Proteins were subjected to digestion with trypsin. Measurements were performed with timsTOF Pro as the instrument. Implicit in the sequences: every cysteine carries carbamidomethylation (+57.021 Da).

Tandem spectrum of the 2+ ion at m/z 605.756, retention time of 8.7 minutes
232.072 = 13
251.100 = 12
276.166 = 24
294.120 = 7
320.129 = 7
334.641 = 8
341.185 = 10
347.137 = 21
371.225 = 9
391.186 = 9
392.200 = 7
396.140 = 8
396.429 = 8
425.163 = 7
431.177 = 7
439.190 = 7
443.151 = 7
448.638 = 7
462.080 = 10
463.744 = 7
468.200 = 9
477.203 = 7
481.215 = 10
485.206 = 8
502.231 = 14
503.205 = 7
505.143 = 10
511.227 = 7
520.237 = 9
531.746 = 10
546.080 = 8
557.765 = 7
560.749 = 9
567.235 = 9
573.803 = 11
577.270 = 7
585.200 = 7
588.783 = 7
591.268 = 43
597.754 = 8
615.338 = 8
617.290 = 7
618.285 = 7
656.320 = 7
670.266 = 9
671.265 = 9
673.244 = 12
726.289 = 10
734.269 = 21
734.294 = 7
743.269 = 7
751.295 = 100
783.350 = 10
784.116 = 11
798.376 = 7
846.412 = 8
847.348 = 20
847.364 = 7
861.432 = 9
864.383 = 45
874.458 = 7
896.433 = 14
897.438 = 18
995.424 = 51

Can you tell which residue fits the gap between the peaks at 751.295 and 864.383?
Gap 113.088: leucine or isoleucine (L/I), residue mass 113.084.

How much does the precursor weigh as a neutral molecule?
1209.497 Da [(m/z − 1.00728) × 2].

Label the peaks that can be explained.
276.166	y2+ +TR
520.237	y4+ +ED
591.268	y5+ +A
751.295	y6+ +C
864.383	y7+ +I
995.424	y8+ +M
347.137	b3+ +SQM
503.205	y4-NH3+
734.269	y6-NH3+
847.364	y7-NH3+
232.072	int(CA)

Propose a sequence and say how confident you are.
1) SQMICAEDTR (high, 99%)

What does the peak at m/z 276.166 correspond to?
The ion at m/z 276.166 is y2+, corresponding to the last 2 residues (TR), charge 1+.

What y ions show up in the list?
y2, y4, y5, y6, y7 and y8.

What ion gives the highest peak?
The m/z 751.295 peak is y6+, meaning the last 6 residues (CAEDTR), charge 1+.